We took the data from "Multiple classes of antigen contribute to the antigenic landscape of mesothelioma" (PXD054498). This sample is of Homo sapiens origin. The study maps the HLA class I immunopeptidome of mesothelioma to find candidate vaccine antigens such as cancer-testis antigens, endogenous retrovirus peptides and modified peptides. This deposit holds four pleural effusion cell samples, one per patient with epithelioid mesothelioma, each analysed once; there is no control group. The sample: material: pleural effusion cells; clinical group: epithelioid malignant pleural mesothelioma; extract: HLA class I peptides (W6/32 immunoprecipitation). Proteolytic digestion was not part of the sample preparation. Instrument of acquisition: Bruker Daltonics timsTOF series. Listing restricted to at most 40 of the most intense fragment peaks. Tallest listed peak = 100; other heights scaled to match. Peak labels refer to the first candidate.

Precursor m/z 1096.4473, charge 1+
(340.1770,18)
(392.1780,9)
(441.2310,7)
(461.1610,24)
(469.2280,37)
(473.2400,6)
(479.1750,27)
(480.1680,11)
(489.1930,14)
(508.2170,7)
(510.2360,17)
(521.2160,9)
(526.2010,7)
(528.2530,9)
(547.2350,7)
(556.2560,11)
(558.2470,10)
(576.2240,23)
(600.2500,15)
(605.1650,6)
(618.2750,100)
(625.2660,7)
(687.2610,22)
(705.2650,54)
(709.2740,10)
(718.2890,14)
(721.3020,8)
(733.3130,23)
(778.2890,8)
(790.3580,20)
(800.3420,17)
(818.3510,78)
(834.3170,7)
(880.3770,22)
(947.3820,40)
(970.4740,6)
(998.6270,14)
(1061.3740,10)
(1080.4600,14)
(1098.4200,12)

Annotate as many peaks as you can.
mz,ion
618.28,y5
818.35,b7
705.27,b6
947.38,b8
469.23,int. PEIE
479.18,b4
461.16,b4-H2O
576.22,b5
733.31,y6
880.38,y7
687.26,b6-H2O
790.36,a7
800.34,b7-H2O
600.25,y5-H2O
489.19,int. EFDP
392.18,y3
521.22,y4

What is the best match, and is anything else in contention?
SEFDPEIEM
Probability correct: 99%

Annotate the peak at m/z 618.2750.
Identity of m/z 618.2750: y5 - the last 5 residues (PEIEM), charge 1+.